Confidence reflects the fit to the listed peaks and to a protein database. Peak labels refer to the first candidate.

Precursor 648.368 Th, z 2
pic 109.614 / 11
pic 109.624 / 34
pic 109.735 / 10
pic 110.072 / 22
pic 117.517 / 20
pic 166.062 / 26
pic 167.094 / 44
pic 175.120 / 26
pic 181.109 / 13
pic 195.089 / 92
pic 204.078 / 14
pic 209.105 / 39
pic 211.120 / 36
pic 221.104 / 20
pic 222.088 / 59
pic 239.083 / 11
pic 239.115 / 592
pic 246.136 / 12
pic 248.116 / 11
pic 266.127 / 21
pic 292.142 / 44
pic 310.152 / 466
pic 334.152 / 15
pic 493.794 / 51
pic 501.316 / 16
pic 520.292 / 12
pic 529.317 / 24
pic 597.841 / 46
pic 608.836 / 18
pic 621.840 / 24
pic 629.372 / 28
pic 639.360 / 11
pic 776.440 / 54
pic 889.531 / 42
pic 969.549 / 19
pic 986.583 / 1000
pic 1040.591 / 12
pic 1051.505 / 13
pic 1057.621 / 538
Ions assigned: 110.072 (immonium H) | 175.120 (y(1)) | 181.109 (internal HA-CO) | 209.105 (internal HA) | 211.120 (a(2)) | 221.104 (b(2)-H2O) | 239.115 (b(2)) | 292.142 (b(3)-H2O) | 310.152 (b(3)) | 493.794 (y(8)^2) | 501.316 (y(4)) | 520.292 (b(5)) | 529.317 (y(9)^2) | 597.841 (y(10)^2) | 629.372 (y(5)) | 639.360 (precursor-H2O^2) | 776.440 (y(6)) | 889.531 (y(7)) | 969.549 (y(8)-NH3) | 986.583 (y(8)) | 1040.591 (y(9)-NH3) | 1057.621 (y(9))
Suggested sequence: THAPLFQNVLR (prob. 99%)
Modifications: none
Chemical formula: C59H94N18O15
Calculated monoisotopic mass: 1294.7146 Da
Explained intensity: 88%
Bond coverage: 8 of 10
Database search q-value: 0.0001
Neutral mass: 1294.721 Da

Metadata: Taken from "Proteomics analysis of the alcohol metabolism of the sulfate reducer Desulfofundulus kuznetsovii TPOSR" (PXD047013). organism=Desulfofundulus sp. TPOSR. Conditions of this sample: strain: TPOSR (DSM 110707); genome: GCF_011393055.1; material: cells; treatment: lactate (20 mM) as electron donor; time: mid-exponential phase. The proteins had been digested by trypsin. Data were collected with HCD fragmentation on Orbitrap Exploris 480.